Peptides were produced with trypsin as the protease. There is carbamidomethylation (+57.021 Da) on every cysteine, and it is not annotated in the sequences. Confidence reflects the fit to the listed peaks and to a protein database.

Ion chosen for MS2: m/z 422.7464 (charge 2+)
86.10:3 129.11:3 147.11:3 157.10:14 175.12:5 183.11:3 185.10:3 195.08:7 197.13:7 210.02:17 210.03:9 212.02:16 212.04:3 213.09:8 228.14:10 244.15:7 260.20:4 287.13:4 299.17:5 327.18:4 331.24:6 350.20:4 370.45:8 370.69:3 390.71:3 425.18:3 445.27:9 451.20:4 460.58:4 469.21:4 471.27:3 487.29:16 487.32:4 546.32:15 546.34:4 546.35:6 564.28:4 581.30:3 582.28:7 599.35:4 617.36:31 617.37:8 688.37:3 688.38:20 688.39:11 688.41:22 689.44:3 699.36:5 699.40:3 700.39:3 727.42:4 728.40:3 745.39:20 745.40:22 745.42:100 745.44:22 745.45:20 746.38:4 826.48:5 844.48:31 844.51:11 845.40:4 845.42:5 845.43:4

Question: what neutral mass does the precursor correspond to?
Take the m/z, subtract 1.00728, multiply what remains by 2, and you get 843.478 Da.

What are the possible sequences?
VGAATNALK (confidence 99%)

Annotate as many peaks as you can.
ion	m/z
y1	147.11
y2	260.20
y3	331.24
y4	445.27
y5	546.32
y6	617.36
y7	688.39
y8	745.42
b2	157.10
b3	228.14
b4	299.17
y6-H2O	599.35
y8-H2O	727.42
y8-NH3	728.40
parent	844.48
int. ATN	287.13

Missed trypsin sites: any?
Count: 0.

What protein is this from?
Aspartate-semialdehyde dehydrogenase (asd, O25801, Helicobacter pylori), residues 329 to 337.

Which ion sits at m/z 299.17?
m/z 299.17 is due to b4, that is, the first 4 residues (VGAA), charge 1+.

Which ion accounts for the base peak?
The peak at m/z 745.42 is assigned to y8, which represents the last 8 residues (GAATNALK), charge 1+.